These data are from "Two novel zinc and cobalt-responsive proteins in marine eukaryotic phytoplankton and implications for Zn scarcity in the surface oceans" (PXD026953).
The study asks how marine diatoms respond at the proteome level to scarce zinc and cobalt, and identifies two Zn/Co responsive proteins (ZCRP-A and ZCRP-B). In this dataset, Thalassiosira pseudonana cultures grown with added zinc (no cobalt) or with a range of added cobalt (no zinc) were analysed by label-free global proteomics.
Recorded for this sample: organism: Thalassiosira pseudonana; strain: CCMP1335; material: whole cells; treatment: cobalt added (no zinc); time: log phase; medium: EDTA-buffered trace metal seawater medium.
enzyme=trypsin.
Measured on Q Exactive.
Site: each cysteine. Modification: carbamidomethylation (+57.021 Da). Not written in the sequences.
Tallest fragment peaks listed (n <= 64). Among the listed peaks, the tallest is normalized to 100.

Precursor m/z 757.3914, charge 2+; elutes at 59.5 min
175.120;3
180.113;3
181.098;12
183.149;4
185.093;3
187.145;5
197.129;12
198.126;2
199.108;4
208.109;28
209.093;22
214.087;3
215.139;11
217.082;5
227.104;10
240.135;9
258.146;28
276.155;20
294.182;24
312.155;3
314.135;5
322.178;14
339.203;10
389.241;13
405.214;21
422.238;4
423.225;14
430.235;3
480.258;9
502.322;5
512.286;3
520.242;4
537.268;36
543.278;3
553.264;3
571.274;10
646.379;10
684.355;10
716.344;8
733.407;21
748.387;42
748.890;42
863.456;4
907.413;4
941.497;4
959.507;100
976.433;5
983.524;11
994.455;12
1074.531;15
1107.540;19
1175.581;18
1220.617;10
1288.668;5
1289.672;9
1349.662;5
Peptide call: QPITDPESGSLIEK, 0.99
Molecular formula: C65H108N16O25
Calculated mass: 1512.7672 Da
Precursor mass error: +0.7 ppm
Bond coverage: 9 of 13
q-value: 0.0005
Source protein: V-type proton ATPase subunit a (THAPSDRAFT_40728, B8C2N9)
Measured neutral mass: 1512.768 Da
What each peak is: 276.155 is y2 +EK, 389.241 is y3 +I, 502.322 is y4 +L, 646.379 is y6 +GS, 733.407 is y7 +S, 959.507 is y9 +PE, 480.258 is y9(2+), 1074.531 is y10 +D, 1175.581 is y11 +T, 1288.668 is y12 +I, 339.203 is b3 +QPI, 258.146 is y2-H2O, 941.497 is y9-H2O, 684.355 is y13-H2O(2+), 208.109 is b2-H2O, 209.093 is b2-NH3, 322.178 is b3-NH3, 422.238 is b4-H2O, 423.225 is b4-NH3, 537.268 is b5-H2O, 907.413 is b9-H2O, 994.455 is b10-H2O, 1107.540 is b11-H2O, 1220.617 is b12-H2O, 1349.662 is b13-H2O, 198.126 is a2, 748.387 is p-H2O(2+), 187.145 is internal IT-CO, 197.129 is internal IT-H2O, 199.108 is internal PE-CO, 215.139 is internal IT, 217.082 is internal TD, 227.104 is internal PE, 314.135 is internal TDP, 571.274 is internal PESGSL, 748.890 is p-H2O(2+) M+1